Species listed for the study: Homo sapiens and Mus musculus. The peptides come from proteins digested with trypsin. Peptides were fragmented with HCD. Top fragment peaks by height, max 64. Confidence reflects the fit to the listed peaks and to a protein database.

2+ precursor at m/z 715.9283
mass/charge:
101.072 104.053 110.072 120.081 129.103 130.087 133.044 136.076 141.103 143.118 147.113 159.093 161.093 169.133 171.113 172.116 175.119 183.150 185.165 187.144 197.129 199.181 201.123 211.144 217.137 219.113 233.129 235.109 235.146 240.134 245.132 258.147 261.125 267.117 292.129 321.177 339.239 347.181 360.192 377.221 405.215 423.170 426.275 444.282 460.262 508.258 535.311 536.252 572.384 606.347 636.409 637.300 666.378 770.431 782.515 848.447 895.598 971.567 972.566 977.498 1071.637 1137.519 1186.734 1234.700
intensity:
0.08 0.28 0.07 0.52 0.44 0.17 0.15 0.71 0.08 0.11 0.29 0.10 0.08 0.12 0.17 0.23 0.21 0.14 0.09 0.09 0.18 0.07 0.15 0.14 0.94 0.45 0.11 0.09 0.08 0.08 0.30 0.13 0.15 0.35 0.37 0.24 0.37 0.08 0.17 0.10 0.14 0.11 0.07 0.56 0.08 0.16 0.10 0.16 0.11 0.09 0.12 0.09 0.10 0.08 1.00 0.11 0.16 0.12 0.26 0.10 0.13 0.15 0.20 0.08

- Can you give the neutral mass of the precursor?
  1429.842 Da [(m/z − 1.00728) × 2].

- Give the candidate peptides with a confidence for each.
  MLSGFIPLKPTVK
Reliability: 99%

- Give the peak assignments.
  y7 (782.515); a2 (217.137); y4 (444.282); F immonium (120.081); y1-H2O (129.103); PLK internal (339.239); SGF internal (292.129); b2 (245.132); y1 (147.113); M immonium (104.053); y1-NH3 (130.087); a5 (508.258); b5 (536.252); y8 (895.598); LSGF internal (405.215); LSG internal (258.147); PLKPTV internal (636.409); LSG-H2O internal (240.134); y4-H2O (426.275)